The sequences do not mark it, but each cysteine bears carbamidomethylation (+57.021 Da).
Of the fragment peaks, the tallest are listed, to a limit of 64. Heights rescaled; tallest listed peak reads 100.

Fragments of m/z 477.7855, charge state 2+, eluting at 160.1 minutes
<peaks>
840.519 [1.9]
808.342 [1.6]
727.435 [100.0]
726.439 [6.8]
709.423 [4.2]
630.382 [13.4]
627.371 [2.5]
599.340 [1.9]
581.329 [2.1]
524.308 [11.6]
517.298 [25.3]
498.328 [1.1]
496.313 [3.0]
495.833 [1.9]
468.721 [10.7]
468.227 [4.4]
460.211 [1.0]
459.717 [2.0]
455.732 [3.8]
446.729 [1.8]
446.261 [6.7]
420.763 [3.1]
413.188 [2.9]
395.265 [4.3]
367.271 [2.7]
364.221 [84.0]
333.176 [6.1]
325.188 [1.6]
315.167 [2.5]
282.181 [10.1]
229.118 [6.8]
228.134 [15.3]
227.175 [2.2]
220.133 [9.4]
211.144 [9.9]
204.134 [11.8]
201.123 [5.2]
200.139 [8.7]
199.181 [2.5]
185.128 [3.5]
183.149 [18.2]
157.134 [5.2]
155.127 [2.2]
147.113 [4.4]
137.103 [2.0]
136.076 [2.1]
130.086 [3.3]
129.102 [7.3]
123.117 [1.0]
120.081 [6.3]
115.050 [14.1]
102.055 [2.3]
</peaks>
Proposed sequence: [+43.0058]-AIPLALEGK
Confidence: 99%
PTMs: carbamylation on the N-terminus
Mass error: +2.0 ppm
Protein match: Probable ATP-dependent RNA helicase DDX56 (DDX56, Q9NY93)
Labelled peaks: y1 at 147.113, y2 at 204.134, y3 at 333.176, y4 at 446.261, y5 at 517.298, y6 at 630.382, y7 at 727.435, y7++ at 364.221, y8 at 840.519, y8++ at 420.763, b1 at 115.050, b2 at 228.134, b3 at 325.188, y1-H2O at 129.102, y1-NH3 at 130.086, y3-H2O at 315.167, y7-H2O at 709.423, a2 at 200.139, internal-LA-CO at 157.134, internal-IP-CO at 183.149, internal-LA at 185.128, internal-IP at 211.144, internal-PLA at 282.181, internal-IPLA at 395.265, internal-PLALE at 524.308, internal-PLALEG at 581.329, immonium E at 102.055

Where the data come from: Organism of origin: Homo sapiens. Experimental condition: material: cells; strain: 143B.TK- and its rho0 derivative (mixed); method: SILAC labelling, Q Exactive; silac mix: rho0 cells versus parental 143B.TK- cells. The proteins had been digested by trypsin. Peptides were fragmented with HCD.